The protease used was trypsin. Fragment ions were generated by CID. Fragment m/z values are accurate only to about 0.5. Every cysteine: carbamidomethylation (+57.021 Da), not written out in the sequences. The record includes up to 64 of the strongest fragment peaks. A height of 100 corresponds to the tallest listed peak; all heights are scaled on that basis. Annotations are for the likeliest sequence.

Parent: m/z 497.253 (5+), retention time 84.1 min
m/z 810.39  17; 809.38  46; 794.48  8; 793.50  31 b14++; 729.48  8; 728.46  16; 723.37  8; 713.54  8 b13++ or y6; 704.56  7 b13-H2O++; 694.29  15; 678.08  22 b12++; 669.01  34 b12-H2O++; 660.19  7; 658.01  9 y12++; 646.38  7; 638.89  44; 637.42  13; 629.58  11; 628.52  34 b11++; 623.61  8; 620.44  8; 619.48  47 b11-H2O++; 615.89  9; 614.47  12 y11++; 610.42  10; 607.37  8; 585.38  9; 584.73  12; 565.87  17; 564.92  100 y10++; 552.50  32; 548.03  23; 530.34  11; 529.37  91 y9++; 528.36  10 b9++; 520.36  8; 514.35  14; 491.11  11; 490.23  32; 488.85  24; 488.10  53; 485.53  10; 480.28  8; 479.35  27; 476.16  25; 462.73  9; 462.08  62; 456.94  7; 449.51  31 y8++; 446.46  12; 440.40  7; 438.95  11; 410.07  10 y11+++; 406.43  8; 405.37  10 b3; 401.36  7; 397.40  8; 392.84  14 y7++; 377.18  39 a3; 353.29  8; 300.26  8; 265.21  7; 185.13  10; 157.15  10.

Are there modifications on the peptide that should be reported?
Nope.

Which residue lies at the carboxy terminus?
Lysine, K.

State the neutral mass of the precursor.
2481.229 Da, from (m/z − 1.00728) × 5.

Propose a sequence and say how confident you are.
YLQSTDHPLLSVACLAEGKHDK 99%

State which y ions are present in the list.
y7, y8, y9, y10, y11 and y12.